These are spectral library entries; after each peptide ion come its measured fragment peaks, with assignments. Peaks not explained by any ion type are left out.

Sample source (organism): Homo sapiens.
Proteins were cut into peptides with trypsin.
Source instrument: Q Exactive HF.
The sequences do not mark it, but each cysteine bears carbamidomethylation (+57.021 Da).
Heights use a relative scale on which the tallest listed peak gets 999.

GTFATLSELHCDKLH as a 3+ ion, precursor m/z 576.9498
120.081 999 immonium F
131.081 116 a2
156.077 415 y1
159.077 112 b2
288.134 195 b3-H2O
569.769 90 y9^2+
672.310 96 y5
676.836 93 y11^2+
712.356 88 y12^2+
809.371 126 y6
Assignment confidence: high, 99%